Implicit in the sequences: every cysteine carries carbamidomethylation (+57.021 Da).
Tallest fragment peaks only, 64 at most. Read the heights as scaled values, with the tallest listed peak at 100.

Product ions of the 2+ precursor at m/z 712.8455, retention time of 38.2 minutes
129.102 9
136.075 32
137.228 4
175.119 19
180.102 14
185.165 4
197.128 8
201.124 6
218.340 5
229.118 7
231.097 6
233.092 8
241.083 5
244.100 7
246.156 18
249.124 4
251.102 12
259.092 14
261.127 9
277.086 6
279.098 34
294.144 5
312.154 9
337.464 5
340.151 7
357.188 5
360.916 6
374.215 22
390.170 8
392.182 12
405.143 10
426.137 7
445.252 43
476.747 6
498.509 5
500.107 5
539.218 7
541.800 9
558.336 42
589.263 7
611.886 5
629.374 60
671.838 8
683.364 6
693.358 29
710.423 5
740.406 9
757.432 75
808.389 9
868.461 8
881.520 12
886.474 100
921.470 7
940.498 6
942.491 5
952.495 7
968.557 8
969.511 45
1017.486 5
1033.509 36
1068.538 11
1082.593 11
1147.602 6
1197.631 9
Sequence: YDIM[+15.9949]EQALAQAR
Chance of being right: 0.99
Could also be: n/a
Chemical formula: C60H97N17O21S | Mass error: -0.1 ppm | Share of listed intensity explained: 69% | Cleavages seen: 10 of 11 | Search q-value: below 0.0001 | Protein match: Polyribonucleotide nucleotidyltransferase (pnp, A5FJZ1) | Residues: 521-532 | Precursor neutral mass: 1423.676 Da | Residues the ladder does not order: Y1-D2
Fragment assignments: Imm-Y at 136.075, y1+ at 175.119, internal DI-CO at 201.124, internal DI at 229.118, y2+ at 246.156, a2+ at 251.102, internal IM[+15.9949] at 261.127, internal M[+15.9949]E at 277.086, b2+ at 279.098, y3-NH3+ at 357.188, y3+ at 374.215, internal IM[+15.9949]E at 390.170, b3+ at 392.182, internal M[+15.9949]EQ at 405.143, y4+ at 445.252, b4+ at 539.218, y5+ at 558.336, y6+ at 629.374, y7-NH3+ at 740.406, y7+ at 757.432, y8-H2O+ at 868.461, y8+ at 886.474, y9-CH4SO+ at 969.511, y9+ at 1033.509, y10-CH4SO+ at 1082.593, y11-CH4SO+ at 1197.631
Probable second peptide in the scan: EEVFLDPNTFSK (2+), giving b2+ at 259.092, y6+ at 693.358, y7+ at 808.389, y8+ at 921.470, y9+ at 1068.538

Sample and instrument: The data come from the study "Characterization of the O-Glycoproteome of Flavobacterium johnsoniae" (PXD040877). The sample was sourced from Flavobacterium johnsoniae UW101. Recorded for this sample: strain: UW101; extract: SDS-PAGE gel bands, trypsin digest. Peptides were generated by digestion with trypsin. MS/MS acquired on Orbitrap Fusion Lumos.